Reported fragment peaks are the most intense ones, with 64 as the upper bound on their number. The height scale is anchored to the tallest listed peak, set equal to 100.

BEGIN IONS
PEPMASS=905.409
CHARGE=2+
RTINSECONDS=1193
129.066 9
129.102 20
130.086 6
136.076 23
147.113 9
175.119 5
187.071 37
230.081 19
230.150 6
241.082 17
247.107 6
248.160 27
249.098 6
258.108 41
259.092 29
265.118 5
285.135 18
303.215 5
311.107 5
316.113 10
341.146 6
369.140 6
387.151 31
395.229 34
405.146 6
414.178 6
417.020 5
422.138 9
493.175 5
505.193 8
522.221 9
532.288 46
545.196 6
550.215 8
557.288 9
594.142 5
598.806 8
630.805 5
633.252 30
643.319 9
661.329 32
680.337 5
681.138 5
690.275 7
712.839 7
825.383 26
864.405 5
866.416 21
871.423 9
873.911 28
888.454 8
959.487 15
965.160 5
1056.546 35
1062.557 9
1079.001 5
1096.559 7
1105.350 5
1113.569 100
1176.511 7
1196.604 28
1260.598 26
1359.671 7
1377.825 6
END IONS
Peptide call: AGEEYM[+15.9949]GPAQVEHFTK
Posterior probability: 99%
Molecular formula: C79H116N20O27S | Monoisotopic mass: 1808.8039 Da | Bonds covered: 13 of 15 | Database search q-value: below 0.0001 | Protein's organism: Aliivibrio salmonicida | Observed mass: 1808.803 Da | Residues whose order the peaks leave open: A1-G2, Q10-V11
Peak annotations: y10 (1113.569) | y4 (532.288) | b3 (258.108) | GE internal (187.071) | y9 (1056.546) | y3 (395.229) | y5 (661.329) | b4 (387.151) | b6-CH4SO (633.252) | EE internal (259.092) | y11-CH4SO (1196.604) | y2 (248.160) | y11 (1260.598) | Y immonium (136.076) | y1-H2O (129.102) | HF internal (285.135) | EE-H2O internal (241.082) | y8 (959.487) | GEE internal (316.113) | y7-NH3 (871.423) | b2 (129.066) | a5 (522.221) | y10++ (557.288) | y5-H2O (643.319) | y1 (147.113) | b5 (550.215) | y7 (888.454) | y11-CH4SO++ (598.806) | b7-CH4SO (690.275) | y12-CH4SO (1359.671) | y1-NH3 (130.086) | EHF internal (414.178) | y2-H2O (230.150) | b4-H2O (369.140) | YM[+15.9949] internal (311.107) | y11++ (630.805)

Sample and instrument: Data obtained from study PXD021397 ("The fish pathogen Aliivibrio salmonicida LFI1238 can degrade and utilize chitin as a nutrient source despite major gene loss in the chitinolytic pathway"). Sample organism: Aliivibrio salmonicida LFI1238. Protein cleavage by trypsin. Fragmentation by HCD; spectra measured on Q Exactive.